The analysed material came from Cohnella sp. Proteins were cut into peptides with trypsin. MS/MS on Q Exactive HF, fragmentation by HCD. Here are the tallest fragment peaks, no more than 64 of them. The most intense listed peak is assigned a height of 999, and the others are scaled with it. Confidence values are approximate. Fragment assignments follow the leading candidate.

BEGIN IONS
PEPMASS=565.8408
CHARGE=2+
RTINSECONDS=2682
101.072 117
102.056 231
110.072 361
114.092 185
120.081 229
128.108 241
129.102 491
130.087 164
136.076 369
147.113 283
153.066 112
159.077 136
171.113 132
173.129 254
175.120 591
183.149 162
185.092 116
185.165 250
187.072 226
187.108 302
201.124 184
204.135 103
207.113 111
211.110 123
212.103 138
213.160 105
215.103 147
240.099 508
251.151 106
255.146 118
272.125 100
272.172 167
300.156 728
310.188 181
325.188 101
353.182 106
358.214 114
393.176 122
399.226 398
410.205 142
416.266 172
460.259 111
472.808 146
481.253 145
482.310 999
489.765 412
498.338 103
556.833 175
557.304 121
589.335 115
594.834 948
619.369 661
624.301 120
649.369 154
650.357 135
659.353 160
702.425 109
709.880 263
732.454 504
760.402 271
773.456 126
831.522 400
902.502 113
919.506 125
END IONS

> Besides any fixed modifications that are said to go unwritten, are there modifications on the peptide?
No modification to report.

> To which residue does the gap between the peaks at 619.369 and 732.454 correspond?
Observed 113.085, residue mass 113.084, matched to leucine or isoleucine (L/I).

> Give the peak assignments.
y1 +R = 175.120, y2 +P = 272.172, y4 +PL = 482.310, y5 +H = 619.369, y5^2 = 310.188, y6 +L = 732.454, y7 +V = 831.522, y7^2 = 416.266, y8^2 +I = 472.808, b2 +DA = 187.072, b3 +I = 300.156, b4 +V = 399.226, b6 +LH = 649.369, b6^2 = 325.188, y2-NH3 = 255.146, y6-NH3^2 = 358.214, a2 = 159.077, p-H2O^2 = 556.833, internal-IV-CO = 185.165, internal-IV = 213.160, internal-LH = 251.151, imm H = 110.072

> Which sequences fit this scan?
DAIVLHPLPR
Probability: 99%